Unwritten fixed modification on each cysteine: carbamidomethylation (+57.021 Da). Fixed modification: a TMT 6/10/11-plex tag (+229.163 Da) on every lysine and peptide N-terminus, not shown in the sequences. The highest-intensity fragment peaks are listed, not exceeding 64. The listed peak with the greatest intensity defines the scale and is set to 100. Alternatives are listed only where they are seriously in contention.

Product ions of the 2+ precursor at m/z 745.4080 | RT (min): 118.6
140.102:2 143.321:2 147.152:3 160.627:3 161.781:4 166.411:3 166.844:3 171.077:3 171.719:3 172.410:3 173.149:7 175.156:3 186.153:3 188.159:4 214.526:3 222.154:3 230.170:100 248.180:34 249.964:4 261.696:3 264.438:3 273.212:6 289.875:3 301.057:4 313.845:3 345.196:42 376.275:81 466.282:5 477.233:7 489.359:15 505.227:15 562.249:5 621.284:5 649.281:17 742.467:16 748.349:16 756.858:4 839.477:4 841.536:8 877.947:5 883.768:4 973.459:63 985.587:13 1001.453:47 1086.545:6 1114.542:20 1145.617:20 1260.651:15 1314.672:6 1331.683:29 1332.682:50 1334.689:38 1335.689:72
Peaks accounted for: 230.170 -> whole tag; 345.196 -> b1; 376.275 -> y1; 477.233 -> a2; 489.359 -> y2; 505.227 -> b2; 562.249 -> b3; 621.284 -> a4; 649.281 -> b4; 742.467 -> y5; 748.349 -> b5; 841.536 -> y6; 973.459 -> a8; 985.587 -> y8; 1001.453 -> b8; 1086.545 -> a9; 1114.542 -> b9; 1145.617 -> y9
Proposed peptides:
1. DCGSVD(-h2o)GVIK (0.85)
Elemental formula: C58[13C]8H110N14[15N]2O20S
Calculated mass: 1488.8012 Da
Mass error: +0.2 ppm
Backbone bonds with an ion: 7 of 9

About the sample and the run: The sample under study is from Homo sapiens. Cryo-pulverized tissue lysed in 8 M urea, reduced, alkylated, LysC/trypsin digested, TMT 10-plex labelled, high-pH reversed-phase fractionated (24 fractions), nanoLC C18 50 cm, 180 min gradient, Q Exactive DDA HCD. Recorded for this sample: material: lung tissue; clinical group: never-smoker lung adenocarcinoma without EGFR or ALK alteration; extract: tryptic peptides, high-pH reversed-phase fraction, global proteome; fraction: 4. Digestion was done with trypsin. The fragmentation method was HCD, and the measurements were made on Q Exactive.